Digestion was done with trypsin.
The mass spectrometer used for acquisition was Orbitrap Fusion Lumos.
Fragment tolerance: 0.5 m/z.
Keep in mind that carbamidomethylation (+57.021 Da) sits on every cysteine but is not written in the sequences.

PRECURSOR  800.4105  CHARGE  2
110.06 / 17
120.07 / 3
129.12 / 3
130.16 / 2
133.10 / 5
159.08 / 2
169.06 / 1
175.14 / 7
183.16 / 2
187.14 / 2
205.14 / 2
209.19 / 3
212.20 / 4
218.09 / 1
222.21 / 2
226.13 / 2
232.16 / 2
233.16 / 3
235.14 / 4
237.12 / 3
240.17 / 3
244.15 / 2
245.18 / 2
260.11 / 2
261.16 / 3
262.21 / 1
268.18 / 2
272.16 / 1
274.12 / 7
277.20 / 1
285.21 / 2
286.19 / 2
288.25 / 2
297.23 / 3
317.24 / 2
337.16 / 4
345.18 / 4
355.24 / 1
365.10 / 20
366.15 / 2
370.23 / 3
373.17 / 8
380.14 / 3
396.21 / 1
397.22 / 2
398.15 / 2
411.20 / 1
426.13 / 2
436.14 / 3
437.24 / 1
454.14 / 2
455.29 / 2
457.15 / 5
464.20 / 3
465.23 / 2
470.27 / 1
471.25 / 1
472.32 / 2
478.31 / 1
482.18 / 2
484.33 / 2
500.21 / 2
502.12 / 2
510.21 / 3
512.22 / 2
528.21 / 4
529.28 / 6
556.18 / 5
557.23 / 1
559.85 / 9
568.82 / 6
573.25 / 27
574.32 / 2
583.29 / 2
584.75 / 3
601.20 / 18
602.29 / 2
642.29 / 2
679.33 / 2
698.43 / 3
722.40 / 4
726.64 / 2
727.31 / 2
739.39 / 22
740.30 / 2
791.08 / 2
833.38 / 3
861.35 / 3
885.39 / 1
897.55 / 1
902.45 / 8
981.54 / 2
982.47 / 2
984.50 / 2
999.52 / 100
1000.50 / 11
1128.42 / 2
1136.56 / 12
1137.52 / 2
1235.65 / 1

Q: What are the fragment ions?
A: 175.14 (y1); 472.32 (y4); 529.28 (y5); 739.39 (y7); 370.23 (y7++); 902.45 (y8); 999.52 (y9); 1136.56 (y10); 568.82 (y10++); 365.10 (b3); 464.20 (b4); 601.20 (b5); 861.35 (b7); 244.15 (y2-H2O); 245.18 (y2-NH3); 454.14 (y4-H2O); 455.29 (y4-NH3); 512.22 (y5-NH3); 722.40 (y7-NH3); 559.85 (y10-H2O++); 583.29 (b5-H2O); 337.16 (a3); 436.14 (a4); 573.25 (a5); 833.38 (a7); 110.06 (Imm-H); 366.15 (b3 iso1); 602.29 (b5 iso1); 740.30 (y7 iso1); 1000.50 (y9 iso1); 1137.52 (y10 iso1)

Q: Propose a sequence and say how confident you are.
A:
  FGCVHPYPLGPLSR: very strong, 99%

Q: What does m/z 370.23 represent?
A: The ion observed at m/z 370.23 is y7++. It represents the last 7 residues (PLGPLSR), charge 2+.

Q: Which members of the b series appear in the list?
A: b3, b4, b5 and b7.